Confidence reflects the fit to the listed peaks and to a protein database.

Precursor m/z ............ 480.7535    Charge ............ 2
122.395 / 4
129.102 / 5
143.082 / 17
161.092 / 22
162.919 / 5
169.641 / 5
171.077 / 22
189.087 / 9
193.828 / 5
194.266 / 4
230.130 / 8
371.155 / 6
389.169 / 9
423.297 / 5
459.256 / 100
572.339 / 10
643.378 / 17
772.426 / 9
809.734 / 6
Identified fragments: {"y5+": 459.256, "y5++": 230.130, "y6+ +I": 572.339, "y7+ +A": 643.378, "y8+ +E": 772.426, "b2+ +ST": 189.087, "b4+ +EA": 389.169, "y1-H2O+": 129.102, "b2-H2O+": 171.077, "b4-H2O+": 371.155, "a2+": 161.092}
Call: STEAIPGGTK
Assignment confidence: 90%
PTMs: none | Calculated monoisotopic mass: 959.4924 Da | Explained intensity: 81% | Bond coverage: 4 of 9 | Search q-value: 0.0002 | Source protein: Talin-1 isoform X1 (LOC113499982, A0A7E5W6Y1) | Location: 3361-3370 | Organism: Trichoplusia ni | Measured neutral mass: 959.492 Da | Residues whose order the peaks leave open: S1-T2, P6-K10

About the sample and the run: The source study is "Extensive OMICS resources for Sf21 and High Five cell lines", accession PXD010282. Organisms in this study: Spodoptera frugiperda and Trichoplusia ni. Conditions of this sample: strain: High Five; material: cells; extract: tryptic peptides, high pH reversed-phase prefractionated; method: MaxQuant Andromeda peak list, HCD FTMS. The sample was digested using trypsin. The software merged each recognised isotope cluster into one peak at charge 1.